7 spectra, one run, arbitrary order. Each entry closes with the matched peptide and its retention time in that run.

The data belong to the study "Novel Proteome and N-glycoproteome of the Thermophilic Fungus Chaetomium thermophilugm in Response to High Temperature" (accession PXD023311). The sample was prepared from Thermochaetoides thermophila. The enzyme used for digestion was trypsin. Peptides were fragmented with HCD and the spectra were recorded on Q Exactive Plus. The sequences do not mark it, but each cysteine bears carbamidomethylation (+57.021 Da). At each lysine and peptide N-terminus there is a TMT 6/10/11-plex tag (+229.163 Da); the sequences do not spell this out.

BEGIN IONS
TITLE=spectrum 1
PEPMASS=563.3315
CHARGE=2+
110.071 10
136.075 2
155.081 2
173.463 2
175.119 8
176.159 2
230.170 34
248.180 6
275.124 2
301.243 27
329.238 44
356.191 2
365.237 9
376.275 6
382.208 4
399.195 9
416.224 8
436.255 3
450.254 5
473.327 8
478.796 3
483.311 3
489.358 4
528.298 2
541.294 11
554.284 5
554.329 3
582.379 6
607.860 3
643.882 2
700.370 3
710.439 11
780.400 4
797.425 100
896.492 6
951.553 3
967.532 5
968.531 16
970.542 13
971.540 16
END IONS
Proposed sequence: VPGVQPGSR
Chance of being right: 99%
Fragment matches: 155.081 is internal PG; 175.119 is y1; 230.170 is intact tag; 301.243 is a1; 329.238 is b1; 382.208 is internal PGVQ; 399.195 is y4-NH3; 416.224 is y4; 483.311 is b3; 554.329 is prec-H2O++; 582.379 is b4; 700.370 is y7; 710.439 is b5; 780.400 is y8-NH3; 797.425 is y8
Elution time: 11.9 minutes

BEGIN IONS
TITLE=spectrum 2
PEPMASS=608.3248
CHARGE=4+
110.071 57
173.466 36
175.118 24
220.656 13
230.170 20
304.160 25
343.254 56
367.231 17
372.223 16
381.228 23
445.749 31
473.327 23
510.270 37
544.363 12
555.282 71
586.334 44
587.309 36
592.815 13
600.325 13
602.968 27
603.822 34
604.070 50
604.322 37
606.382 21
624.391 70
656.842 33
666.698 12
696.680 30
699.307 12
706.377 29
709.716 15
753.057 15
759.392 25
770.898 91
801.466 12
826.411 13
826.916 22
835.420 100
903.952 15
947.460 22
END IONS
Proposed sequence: LPPSHEEVQKQHEEER
Chance of being right: 99%
Fragment matches: 110.071 is Imm-H; 175.118 is y1; 230.170 is intact tag; 304.160 is y2; 343.254 is b1; 372.223 is b5-H2O++; 381.228 is b5++; 445.749 is b6++; 510.270 is b7++; 592.815 is y7++; 602.968 is y12+++; 603.822 is prec-H2O++++; 604.070 is prec-NH3++++; 604.322 is prec-NH3++++ M+1; 606.382 is b4-H2O; 624.391 is b4; 656.842 is y8++; 666.698 is b13+++; 696.680 is y15+++; 699.307 is y5; 706.377 is y9++; 709.716 is b14+++; 770.898 is y10++; 826.411 is y11-H2O++; 826.916 is y11-H2O++ M+1; 835.420 is y11++; 903.952 is y12++; 947.460 is y13++
Elution time: 8.4 minutes

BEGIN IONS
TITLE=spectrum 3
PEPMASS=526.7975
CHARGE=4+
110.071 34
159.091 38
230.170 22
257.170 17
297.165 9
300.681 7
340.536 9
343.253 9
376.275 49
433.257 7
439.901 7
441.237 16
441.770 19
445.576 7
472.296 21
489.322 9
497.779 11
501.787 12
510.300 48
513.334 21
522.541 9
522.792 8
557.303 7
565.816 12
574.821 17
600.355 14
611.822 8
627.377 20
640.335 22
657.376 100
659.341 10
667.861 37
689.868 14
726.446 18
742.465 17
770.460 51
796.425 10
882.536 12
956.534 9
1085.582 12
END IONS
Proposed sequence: IEQGIWEHGVVNHK
Chance of being right: 99%
Fragment matches: 110.071 is Imm-H; 159.091 is Imm-W; 230.170 is intact tag; 257.170 is y2++; 340.536 is y7+++; 343.253 is b1; 376.275 is y1; 433.257 is y6-NH3++; 441.237 is y13++++; 441.770 is y6++; 445.576 is y9+++; 472.296 is b2; 501.787 is y7-NH3++; 510.300 is y7++; 513.334 is y2; 522.541 is prec-NH3++++; 522.792 is prec-NH3++++ M+1; 565.816 is y8-H2O++; 574.821 is y8++; 600.355 is b3; 611.822 is b8++; 627.377 is y3; 640.335 is b9++; 657.376 is b4; 659.341 is y9-NH3++; 667.861 is y9++; 689.868 is b10++; 726.446 is y4; 742.465 is a5; 770.460 is b5; 796.425 is b12++; 882.536 is y6; 956.534 is b6; 1085.582 is b7
Elution time: 19.1 minutes

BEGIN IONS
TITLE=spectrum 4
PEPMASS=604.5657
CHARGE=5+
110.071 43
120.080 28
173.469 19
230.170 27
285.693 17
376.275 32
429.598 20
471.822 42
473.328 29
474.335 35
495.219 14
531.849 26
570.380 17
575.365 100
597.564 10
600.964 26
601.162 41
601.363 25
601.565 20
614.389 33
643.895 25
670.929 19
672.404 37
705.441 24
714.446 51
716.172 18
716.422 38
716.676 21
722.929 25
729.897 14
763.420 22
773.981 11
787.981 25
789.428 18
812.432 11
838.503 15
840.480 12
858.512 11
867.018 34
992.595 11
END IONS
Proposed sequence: LELKPTSLSFTGHSDTLKK
Chance of being right: 99%
Fragment matches: 110.071 is Imm-H; 120.080 is Imm-F; 230.170 is intact tag; 376.275 is y1; 429.598 is y7+++; 471.822 is b4++; 474.335 is y4++; 531.849 is y5++; 575.365 is y6++; 600.964 is prec-H2O^5; 601.162 is prec-NH3^5; 601.363 is prec-NH3^5 M+1; 601.565 is prec-NH3^5 M+2; 614.389 is b7++; 643.895 is y7++; 670.929 is b8++; 672.404 is y8++; 705.441 is b9-H2O++; 714.446 is b9++; 722.929 is y9++; 787.981 is b10++; 838.503 is b11++; 867.018 is b12++
Elution time: 22.1 minutes

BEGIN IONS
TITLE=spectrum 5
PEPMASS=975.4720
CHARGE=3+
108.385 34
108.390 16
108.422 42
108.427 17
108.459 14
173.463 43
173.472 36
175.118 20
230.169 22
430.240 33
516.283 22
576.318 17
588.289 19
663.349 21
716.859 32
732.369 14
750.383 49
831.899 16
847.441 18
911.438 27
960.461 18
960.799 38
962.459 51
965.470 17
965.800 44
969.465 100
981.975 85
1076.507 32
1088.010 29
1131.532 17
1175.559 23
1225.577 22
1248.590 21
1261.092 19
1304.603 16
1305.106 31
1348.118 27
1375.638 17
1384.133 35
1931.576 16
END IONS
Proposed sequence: SSATSSPDNVSTEANSETTTAARPSAR
Chance of being right: 99%
Fragment matches: 175.118 is y1; 230.169 is intact tag; 430.240 is y4; 516.283 is y10++; 576.318 is b4; 663.349 is b5; 716.859 is y14++; 732.369 is b6-H2O; 750.383 is b6; 831.899 is y16++; 847.441 is b7; 962.459 is b8; 969.465 is prec-H2O+++; 981.975 is y19++; 1076.507 is b9; 1088.010 is y21++; 1131.532 is y22++; 1175.559 is b10; 1225.577 is y24++; 1261.092 is y25++; 1304.603 is y26++; 1305.106 is y26++ M+1; 1375.638 is b26++
Elution time: 9.7 minutes

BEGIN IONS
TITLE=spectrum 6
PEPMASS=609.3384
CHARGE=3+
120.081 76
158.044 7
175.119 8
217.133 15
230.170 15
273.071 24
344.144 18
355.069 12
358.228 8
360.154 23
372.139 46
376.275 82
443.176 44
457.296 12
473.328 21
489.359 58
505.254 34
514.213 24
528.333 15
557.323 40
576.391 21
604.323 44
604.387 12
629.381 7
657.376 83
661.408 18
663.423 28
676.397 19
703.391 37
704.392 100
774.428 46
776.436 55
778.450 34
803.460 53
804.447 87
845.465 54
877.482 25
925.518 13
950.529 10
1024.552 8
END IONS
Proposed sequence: QVAEFPFDSSIK
Chance of being right: 99%
Fragment matches: 120.081 is Imm-F; 230.170 is intact tag; 358.228 is b1; 360.154 is internal PFD; 376.275 is y1; 457.296 is b2; 489.359 is y2; 528.333 is b3; 576.391 is y3; 629.381 is a4; 657.376 is b4; 663.423 is y4; 778.450 is y5; 804.447 is b5; 925.518 is y6
Elution time: 28.0 minutes

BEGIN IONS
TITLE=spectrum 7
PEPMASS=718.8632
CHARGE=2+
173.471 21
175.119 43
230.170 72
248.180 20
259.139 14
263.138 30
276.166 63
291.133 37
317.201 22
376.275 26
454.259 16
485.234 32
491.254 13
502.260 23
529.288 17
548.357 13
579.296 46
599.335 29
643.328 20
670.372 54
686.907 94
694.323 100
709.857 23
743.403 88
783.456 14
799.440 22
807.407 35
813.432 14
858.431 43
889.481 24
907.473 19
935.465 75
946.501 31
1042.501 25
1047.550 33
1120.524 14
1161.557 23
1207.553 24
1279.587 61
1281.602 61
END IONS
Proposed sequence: SFDDLQPETR
Chance of being right: 99%
Fragment matches: 175.119 is y1; 230.170 is intact tag; 259.139 is y2-NH3; 276.166 is y2; 317.201 is b1; 485.234 is y4-NH3; 502.260 is y4; 579.296 is b3; 694.323 is b4; 709.857 is prec-H2O++; 743.403 is y6; 807.407 is b5; 858.431 is y7; 907.473 is a6; 935.465 is b6; 1120.524 is y9; 1161.557 is b8
Elution time: 18.2 minutes